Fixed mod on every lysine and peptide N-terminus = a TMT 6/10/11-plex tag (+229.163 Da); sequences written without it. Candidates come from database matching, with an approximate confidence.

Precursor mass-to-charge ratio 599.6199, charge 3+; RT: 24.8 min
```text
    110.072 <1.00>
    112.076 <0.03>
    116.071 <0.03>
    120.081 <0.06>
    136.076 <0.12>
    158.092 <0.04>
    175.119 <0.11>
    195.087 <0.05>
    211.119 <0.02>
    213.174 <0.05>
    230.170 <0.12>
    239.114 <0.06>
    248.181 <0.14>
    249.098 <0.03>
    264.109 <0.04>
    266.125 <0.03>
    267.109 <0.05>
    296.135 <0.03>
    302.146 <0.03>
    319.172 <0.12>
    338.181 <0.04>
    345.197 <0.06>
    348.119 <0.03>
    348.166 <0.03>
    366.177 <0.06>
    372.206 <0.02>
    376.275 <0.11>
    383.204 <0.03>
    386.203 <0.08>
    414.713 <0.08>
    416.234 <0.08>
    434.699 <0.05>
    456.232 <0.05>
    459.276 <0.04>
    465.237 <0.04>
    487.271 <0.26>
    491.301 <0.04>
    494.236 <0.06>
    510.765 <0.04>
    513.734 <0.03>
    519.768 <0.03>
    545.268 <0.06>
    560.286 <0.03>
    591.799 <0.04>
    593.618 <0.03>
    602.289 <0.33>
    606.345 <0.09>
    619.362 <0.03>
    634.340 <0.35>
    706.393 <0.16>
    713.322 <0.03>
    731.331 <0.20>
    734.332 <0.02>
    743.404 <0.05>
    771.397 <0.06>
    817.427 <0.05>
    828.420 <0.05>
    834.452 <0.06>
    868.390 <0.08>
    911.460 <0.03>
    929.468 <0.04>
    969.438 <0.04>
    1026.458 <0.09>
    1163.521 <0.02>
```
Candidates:
1) DAAFHGTHEGPEGSR (secure, 99%)
PTMs: only the fixed ones
Chemical formula: C73[13C]4H114N23[15N]O26
Explained intensity: 75%
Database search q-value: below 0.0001
Precursor neutral mass: 1795.838 Da
Order taken from the database: P11-E12, G13-S14
Peak labels: H immonium (110.07), F immonium (120.08), y1-NH3 (158.09), y1 (175.12), int HG (195.09), int TH-CO (211.12), intact tag (230.17), int TH (239.11), int HE-H2O (249.10), int HE (267.11), int HGT (296.14), y3-NH3 (302.15), y3 (319.17), b1 (345.20), b5(2+) (386.20), b6(2+) (414.71), b2 (416.23), y8(2+) (434.70), b7-H2O(2+) (456.23), a3 (459.28), b7(2+) (465.24), b3 (487.27), y10(2+) (513.73), y5 (545.27), p-H2O(3+) (593.62), y6 (602.29), a4 (606.35), b4 (634.34), y7-H2O (713.32), y7 (731.33), a5 (743.40), b5 (771.40), b6 (828.42), y8 (868.39), b7-H2O (911.46), b7 (929.47), y9 (969.44), y10 (1026.46), y11 (1163.52)

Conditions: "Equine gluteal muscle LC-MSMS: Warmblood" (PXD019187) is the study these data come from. Organism of origin: Equus caballus. The study asks which molecular changes drive myofibrillar myopathy (MFM) in Warmblood horses. Gluteus medius biopsies from 5 MFM and 4 control Warmblood horses were profiled by TMT10 quantitative proteomics alongside a separate mRNA-seq dataset. Sample details: strain: Warmblood; material: gluteus medius muscle; mixed groups: myofibrillar myopathy and control horses in one TMT10 set; extract: RIPA buffer protein extract, tryptic peptides. Digest: trypsin. The mass spectrometer used for acquisition was Q Exactive HF.